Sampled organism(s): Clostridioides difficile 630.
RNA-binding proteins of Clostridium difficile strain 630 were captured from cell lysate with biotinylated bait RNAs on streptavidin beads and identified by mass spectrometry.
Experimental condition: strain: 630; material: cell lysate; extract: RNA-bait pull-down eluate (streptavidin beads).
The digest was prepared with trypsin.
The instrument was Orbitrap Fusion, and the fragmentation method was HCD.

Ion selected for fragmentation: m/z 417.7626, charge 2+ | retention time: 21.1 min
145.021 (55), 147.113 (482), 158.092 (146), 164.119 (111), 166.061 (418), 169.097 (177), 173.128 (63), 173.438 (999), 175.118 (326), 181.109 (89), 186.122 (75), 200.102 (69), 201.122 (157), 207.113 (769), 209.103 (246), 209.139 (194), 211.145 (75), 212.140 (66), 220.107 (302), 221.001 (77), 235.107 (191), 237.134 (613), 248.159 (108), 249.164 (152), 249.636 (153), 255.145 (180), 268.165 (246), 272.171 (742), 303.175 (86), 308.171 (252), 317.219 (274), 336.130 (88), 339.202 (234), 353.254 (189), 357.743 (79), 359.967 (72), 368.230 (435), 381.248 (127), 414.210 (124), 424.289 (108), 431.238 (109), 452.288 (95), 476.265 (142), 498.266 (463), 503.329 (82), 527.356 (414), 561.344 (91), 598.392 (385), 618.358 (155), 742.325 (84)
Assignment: VHAPIGIK, probability 98%
Elemental formula: C39H67N11O9
Calculated monoisotopic mass: 833.5123 Da
Matched intensity: 32%
Backbone bonds with an ion: 5 of 7
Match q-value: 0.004
Taxon: Clostridioides difficile
Neutral mass: 833.511 Da
Order not shown by the fragments: P4-I5, G6-I7
Assignments: 237.13 b_2, 147.11 y_1, 368.23 y_7++, 527.36 y_5, 598.39 y_6, 317.22 y_3, 308.17 b_3, 268.17 internal PIG, 339.20 internal APIG, 209.14 a_2, 381.25 internal PIGI